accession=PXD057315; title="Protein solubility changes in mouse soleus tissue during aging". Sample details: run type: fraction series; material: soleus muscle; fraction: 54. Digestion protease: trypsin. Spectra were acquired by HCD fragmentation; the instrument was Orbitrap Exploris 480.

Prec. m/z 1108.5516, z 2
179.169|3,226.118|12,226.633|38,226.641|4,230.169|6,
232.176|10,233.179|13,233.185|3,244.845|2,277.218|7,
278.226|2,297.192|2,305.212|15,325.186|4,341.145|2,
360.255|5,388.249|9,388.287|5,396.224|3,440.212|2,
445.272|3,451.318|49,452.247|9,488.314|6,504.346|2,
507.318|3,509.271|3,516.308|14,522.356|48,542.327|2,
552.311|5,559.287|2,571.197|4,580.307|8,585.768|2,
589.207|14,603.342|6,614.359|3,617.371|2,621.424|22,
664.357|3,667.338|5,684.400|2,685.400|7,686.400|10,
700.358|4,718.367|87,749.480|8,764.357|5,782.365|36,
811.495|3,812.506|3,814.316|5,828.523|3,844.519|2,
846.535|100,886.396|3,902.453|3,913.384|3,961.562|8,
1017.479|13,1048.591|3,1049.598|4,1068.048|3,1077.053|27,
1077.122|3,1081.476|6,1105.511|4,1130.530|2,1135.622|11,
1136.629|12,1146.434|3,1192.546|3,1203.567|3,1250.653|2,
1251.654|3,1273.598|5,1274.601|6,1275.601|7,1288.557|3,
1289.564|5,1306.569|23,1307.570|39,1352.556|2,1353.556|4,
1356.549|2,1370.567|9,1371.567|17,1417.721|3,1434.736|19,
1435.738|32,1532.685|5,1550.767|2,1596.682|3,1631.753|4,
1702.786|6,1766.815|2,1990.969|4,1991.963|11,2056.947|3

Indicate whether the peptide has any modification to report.
Yes, a TMTpro tag on the N-terminus, oxidation on M1 and a TMTpro tag on K16.

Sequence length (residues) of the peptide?
Residue count: 16.

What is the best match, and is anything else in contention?
(+304.21)-M(+15.99)GASDPSDSSDPQVAK(+304.21)
How sure: confident, 99%
Other possibilities: n/a

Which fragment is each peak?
{"y5": 846.535, "b5-CH4SO": 718.367, "y1": 451.318, "y2": 522.356, "b5": 782.365, "y11 M+1": 1435.738, "b11-CH4SO": 1306.569, "y3": 621.424, "y11": 1434.736, "whole tag": 305.212, "internal PSDSSD": 589.207, "b3-CH4SO": 516.308, "b8-CH4SO": 1017.479, "y8 M+1": 1136.629, "y8": 1135.622, "b1": 452.247, "b11": 1370.567, "b3": 580.307, "y4": 749.480, "y6": 961.562, "b8": 1081.476, "b4-CH4SO": 603.342, "b4": 667.338, "a3": 552.311, "b5-H2O": 764.357, "internal PQV": 325.186, "y9 M+1": 1251.654, "b2": 509.271, "b2-CH4SO": 445.272, "internal PQVA": 396.224, "b7-CH4SO": 902.453, "y11-NH3": 1417.721, "y7": 1048.591, "y9": 1250.653, "y2-H2O": 504.346, "b11-H2O": 1352.556, "internal DPQ": 341.145, "internal DPQV": 440.212}

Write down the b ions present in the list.
b1, b2, b3, b4, b5, b8 and b11.

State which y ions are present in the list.
y1, y2, y3, y4, y5, y6, y7, y8, y9 and y11.

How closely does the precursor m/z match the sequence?
The error is -1.7 ppm relative to the theoretical m/z of 1108.5535.